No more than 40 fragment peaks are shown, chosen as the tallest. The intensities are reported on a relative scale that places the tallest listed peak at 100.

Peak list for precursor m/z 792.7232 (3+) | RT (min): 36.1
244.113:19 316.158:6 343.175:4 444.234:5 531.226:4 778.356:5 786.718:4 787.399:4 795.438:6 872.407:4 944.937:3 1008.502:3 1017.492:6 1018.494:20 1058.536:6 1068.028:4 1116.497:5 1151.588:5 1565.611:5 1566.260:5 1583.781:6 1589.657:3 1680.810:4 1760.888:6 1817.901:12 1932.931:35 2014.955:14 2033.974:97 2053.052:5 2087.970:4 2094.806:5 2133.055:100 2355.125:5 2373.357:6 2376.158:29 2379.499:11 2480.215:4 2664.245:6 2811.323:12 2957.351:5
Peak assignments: b3 at 343.175, p-H2O³⁺ at 786.718, y17²⁺ at 1017.492, y14 at 1760.888, y15 at 1817.901, y16 at 1932.931, y17 at 2033.974, y18 at 2133.055, p at 2376.158
Match: GWVTDGFSSLK(cam)DYWSTVKDK
ID confidence: very low, 15%
Competing matches: GWVTDGFSSLKDYWSTVK(cam)DK - very low, 10%; GWVTDGFSSLKD(cam)YWSTVKDK - very low, 5%
Too few site-determining ions to place the modification firmly.
Observed mass: 2375.148 Da

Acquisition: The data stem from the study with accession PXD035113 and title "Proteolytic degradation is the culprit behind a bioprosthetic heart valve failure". The sample derives from Homo sapiens. The proteins underwent trypsin digestion. The mass spectrometer was maXis.